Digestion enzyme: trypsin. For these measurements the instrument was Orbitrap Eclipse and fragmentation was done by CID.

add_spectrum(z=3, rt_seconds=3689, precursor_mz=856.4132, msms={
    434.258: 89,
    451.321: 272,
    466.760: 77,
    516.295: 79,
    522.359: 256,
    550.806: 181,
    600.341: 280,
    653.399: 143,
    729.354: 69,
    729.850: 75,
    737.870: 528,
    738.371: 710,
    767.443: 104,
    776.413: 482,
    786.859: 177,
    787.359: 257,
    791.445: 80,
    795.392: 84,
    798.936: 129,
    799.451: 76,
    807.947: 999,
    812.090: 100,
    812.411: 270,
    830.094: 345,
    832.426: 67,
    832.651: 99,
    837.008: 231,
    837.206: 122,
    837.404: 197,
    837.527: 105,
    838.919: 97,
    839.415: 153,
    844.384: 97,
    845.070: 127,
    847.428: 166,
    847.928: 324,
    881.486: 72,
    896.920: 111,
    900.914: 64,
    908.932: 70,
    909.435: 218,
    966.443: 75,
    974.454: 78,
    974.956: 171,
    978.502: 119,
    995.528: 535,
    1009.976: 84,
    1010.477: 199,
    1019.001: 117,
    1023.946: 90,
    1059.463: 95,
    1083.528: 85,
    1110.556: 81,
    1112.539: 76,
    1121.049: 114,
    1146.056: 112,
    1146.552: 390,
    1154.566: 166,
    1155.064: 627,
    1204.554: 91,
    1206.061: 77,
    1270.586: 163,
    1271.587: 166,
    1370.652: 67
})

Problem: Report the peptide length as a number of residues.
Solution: A total of 16 residues.

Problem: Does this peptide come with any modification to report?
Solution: Yes, the peptide carries a TMTpro tag on the N-terminus, phosphorylation on S7, carbamidomethylation on C9 and a TMTpro tag on K16.

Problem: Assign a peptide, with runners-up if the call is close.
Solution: (tmtpro)-ELNDRVS(ph)VC(cam)DNNNMAK(tmtpro) - 0.99

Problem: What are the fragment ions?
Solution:
y1	451.321
y2	522.359
y3	653.399
y4	767.443
y5	881.486
y6	995.528
y7	1110.556
y8	1270.586
b1	434.258
b4	776.413
b5 2+	466.760
b6 2+	516.295
b10 2+	786.859
y6-NH3	978.502
y12-H3PO4 2+	847.428
b7-H3PO4 2+	550.806
b8-H3PO4 2+	600.341
b10-H3PO4 2+	737.870
b13-H3PO4 2+	908.932
b14-H3PO4 2+	974.454
b15-H3PO4 2+	1009.976
b10-H3PO4 2+ isotope	738.371
b10 2+ isotope	787.359
y12-H3PO4 2+ isotope	847.928
b14-H3PO4 2+ isotope	974.956
b15-H3PO4 2+ isotope	1010.477
y8 isotope	1271.587

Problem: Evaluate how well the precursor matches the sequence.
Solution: Calc. m/z 856.4128, error +0.4 ppm.